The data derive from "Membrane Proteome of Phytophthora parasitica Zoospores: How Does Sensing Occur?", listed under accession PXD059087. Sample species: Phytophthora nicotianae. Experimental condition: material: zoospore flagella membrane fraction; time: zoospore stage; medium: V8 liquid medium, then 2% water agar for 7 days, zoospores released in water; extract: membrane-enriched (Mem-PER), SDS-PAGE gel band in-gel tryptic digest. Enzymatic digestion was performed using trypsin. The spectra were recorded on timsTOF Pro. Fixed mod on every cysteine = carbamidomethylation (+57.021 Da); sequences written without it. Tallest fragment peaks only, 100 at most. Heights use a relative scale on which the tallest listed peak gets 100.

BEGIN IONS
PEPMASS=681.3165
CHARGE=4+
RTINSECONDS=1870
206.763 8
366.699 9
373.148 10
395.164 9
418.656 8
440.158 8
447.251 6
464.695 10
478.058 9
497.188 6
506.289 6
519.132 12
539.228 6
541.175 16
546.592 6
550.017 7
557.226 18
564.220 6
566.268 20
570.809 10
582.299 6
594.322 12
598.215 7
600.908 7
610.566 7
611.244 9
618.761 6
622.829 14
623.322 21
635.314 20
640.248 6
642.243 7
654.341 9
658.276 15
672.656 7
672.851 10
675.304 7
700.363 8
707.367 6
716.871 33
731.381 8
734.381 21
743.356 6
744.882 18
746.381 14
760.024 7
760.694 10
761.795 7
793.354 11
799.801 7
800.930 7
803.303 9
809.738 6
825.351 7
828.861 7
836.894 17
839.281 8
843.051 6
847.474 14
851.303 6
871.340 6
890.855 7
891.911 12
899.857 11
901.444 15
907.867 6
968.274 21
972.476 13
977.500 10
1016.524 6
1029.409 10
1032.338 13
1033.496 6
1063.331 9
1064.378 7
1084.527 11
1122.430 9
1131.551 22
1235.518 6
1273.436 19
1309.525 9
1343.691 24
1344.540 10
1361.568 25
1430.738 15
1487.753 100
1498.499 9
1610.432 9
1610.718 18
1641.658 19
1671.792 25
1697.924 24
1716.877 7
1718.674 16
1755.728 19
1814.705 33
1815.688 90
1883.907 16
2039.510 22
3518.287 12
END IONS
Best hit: TYYETYGEDLGSVLDGDLHGDFKK
Probability correct: 90%
PTMs: none
Formula: C122H176N28O43
Calculated mass: 2721.2446 Da
Precursor error: -2.8 ppm
Share of listed intensity explained: 24%
Cleavages seen: 11 of 23
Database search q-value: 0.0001
Observed mass: 2721.237 Da
Assignments: [(557.226, "b(4)"), (566.268, "y(10) 2+"), (594.322, "y(5)"), (622.829, "y(11) 2+"), (658.276, "b(5)"), (707.367, "y(13)-NH3 2+"), (731.381, "y(6)"), (800.930, "y(15) 2+"), (1016.524, "y(9)"), (1122.430, "b(9)"), (1131.551, "y(10)"), (1235.518, "b(10)"), (1343.691, "y(12)"), (1361.568, "b(12)-H2O"), (1430.738, "y(13)"), (1487.753, "y(14)"), (1883.907, "y(18)-H2O")]